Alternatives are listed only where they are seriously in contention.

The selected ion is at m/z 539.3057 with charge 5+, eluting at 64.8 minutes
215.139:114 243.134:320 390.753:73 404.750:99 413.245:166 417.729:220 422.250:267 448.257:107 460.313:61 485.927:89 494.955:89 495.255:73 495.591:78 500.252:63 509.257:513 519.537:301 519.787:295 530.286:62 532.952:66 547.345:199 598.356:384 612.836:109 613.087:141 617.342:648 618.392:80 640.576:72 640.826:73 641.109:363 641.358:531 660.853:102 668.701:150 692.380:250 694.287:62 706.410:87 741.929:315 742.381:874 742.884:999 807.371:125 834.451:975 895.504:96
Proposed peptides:
* IDIRAIREKEASGVPDVPGAASSKLL (60%)
Precursor neutral mass: 2691.492 Da
Peak assignments: 413.245 [y9-H2O^2] | 422.250 [y9^2] | 460.313 [y4] | 547.345 [y5] | 617.342 [b17^3] | 668.701 [b19^3] | 692.380 [b20^3]

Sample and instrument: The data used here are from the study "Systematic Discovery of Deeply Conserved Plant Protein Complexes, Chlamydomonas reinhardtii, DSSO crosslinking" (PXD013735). Sample: Chlamydomonas reinhardtii. Conditions of this sample: run type: fraction series; strain: UTEX 90; material: whole-cell native extract; treatment: DSSO crosslinking (0.5 mM, 1 hour); extract: size exclusion chromatography fraction of native extract; fraction: SEC fraction 14. The sample was digested using chymotrypsin. Acquisition details: instrument Orbitrap Fusion Lumos, fragmentation CID.